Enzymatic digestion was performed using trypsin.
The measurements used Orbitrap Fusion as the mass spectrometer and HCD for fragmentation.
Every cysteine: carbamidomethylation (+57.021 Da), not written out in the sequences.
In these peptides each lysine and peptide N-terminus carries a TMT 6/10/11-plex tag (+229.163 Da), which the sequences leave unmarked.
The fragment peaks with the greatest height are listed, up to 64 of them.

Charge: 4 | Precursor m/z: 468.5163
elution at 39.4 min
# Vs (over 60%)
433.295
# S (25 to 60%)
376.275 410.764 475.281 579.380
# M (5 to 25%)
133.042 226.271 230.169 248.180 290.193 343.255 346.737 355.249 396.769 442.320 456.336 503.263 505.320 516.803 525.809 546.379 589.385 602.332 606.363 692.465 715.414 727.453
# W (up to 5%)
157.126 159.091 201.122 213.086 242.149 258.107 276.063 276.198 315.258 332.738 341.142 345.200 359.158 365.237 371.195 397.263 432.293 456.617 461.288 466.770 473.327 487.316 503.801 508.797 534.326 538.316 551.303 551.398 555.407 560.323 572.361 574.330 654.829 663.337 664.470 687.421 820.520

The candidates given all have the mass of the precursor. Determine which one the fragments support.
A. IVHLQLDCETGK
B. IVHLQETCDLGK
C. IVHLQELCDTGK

Choose B, IVHLQETCDLGK.

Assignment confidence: very strong
Fragment annotation: immonium C(cam) at 133.042, cleaved tag at 230.169, LQ internal at 242.149, QE internal at 258.107, CD internal at 276.063, b3^2 at 290.193, a1 at 315.258, QET-H2O internal at 341.142, b1 at 343.255, b4^2 at 346.737, QET internal at 359.158, y1 at 376.275, b5^2 at 410.764, y2 at 433.295, b2 at 442.320, b6-NH3^2 at 466.770, b6^2 at 475.281, b7-H2O^2 at 516.803, b7^2 at 525.809, y3 at 546.379, b3 at 579.380, b9-NH3^2 at 654.829, b9^2 at 663.337, a4 at 664.470, b4 at 692.465, b5 at 820.520